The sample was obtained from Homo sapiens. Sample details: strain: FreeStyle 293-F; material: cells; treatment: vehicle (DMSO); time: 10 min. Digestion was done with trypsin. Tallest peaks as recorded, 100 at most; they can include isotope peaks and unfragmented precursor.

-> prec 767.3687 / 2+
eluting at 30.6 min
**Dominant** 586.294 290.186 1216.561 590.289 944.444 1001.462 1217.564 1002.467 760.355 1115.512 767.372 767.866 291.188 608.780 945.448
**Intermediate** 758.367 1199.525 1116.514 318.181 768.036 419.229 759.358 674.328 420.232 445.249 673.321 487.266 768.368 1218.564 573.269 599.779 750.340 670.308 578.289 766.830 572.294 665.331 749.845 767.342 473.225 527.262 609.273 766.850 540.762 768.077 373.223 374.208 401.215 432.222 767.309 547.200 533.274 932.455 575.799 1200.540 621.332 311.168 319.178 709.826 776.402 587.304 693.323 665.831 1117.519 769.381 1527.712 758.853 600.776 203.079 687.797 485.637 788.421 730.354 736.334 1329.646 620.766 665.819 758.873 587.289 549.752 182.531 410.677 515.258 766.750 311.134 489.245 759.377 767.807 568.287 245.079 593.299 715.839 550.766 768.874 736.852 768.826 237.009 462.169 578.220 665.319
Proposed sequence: (+57.02)-FLTNGPSSSPGQER (75%)
Measured neutral mass: 1532.723 Da
Labelled peaks:
586.294: y5
290.186: a2
1216.561: y12
590.289: b5
944.444: y9
1001.462: y10
1217.564: y12+i
1002.467: y10+i
760.355: y7
1115.512: y11
767.372: p^2
291.188: a2+i
608.780: y12^2
945.448: y9+i
758.367: p-H2O^2
1199.525: y12-NH3
1116.514: y11+i
318.181: b2
419.229: b3
673.321: y6
1218.564: y12+2i
573.269: b5-NH3
599.779: y12-H2O^2
670.308: b6-NH3
572.294: b5-H2O
401.215: b3-H2O
432.222: y3
533.274: b4
1117.519: y11+2i
758.853: p-NH3^2
1329.646: y13
665.819: y13^2+i
758.873: p-H2O^2+i
549.752: y11-NH3^2
515.258: b4-H2O
489.245: y4
759.377: p-H2O^2+2i
568.287: y5-H2O
665.319: y13^2